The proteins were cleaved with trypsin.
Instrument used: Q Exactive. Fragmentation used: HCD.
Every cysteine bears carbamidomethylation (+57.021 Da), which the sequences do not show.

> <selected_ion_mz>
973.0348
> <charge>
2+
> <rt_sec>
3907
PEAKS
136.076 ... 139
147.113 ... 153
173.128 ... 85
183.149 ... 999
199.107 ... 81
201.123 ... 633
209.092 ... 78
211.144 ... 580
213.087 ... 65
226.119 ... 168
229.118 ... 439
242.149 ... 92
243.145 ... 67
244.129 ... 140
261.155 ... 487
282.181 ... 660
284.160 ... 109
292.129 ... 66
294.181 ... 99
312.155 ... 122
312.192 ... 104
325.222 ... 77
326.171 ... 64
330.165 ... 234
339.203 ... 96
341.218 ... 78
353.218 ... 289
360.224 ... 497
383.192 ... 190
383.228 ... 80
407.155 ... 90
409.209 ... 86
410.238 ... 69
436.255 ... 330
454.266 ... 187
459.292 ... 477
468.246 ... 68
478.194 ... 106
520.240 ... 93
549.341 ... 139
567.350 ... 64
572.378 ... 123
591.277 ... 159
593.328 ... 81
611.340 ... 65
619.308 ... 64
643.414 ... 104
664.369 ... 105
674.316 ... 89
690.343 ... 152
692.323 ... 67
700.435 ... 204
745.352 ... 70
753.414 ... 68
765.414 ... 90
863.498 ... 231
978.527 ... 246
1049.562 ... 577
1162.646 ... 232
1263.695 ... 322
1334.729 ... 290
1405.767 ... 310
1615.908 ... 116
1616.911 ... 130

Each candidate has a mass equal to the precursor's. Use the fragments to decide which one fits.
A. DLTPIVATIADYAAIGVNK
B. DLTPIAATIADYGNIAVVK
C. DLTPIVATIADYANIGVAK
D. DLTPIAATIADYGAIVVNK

Which one? D, DLTPIAATIADYGAIVVNK. Ion types: b and y; matched: 7 for A, 14 for B, 5 for C and 18 for D.

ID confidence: 0.99
Annotated peaks: 147.113 [y_1]; 261.155 [y_2]; 360.224 [y_3]; 459.292 [y_4]; 572.378 [y_5]; 643.414 [y_6]; 700.435 [y_7]; 863.498 [y_8]; 978.527 [y_9]; 1049.562 [y_10]; 1162.646 [y_11]; 1263.695 [y_12]; 1334.729 [y_13]; 1405.767 [y_14]; 1615.908 [y_16]; 229.118 [b_2]; 330.165 [b_3]; 611.340 [b_6]; 243.145 [y_2-18]; 244.129 [y_2-17]; 312.155 [b_3-18]; 409.209 [b_4-18]; 593.328 [b_6-18]; 664.369 [b_7-18]; 765.414 [b_8-18]; 201.123 [a_2]; 183.149 [internal PI-28]; 199.107 [internal TP]; 211.144 [internal PI]; 242.149 [internal GAI]; 282.181 [internal PIA]; 292.129 [internal YGA]; 294.181 [internal LTP-18]; 312.192 [internal LTP]; 341.218 [internal GAIV]; 353.218 [internal PIAA]; 383.228 [internal TPIA]; 407.155 [internal ADYG]; 454.266 [internal PIAAT]; 567.350 [internal PIAATI]; 136.076 [imm Y]; 1616.911 [y_16 13C]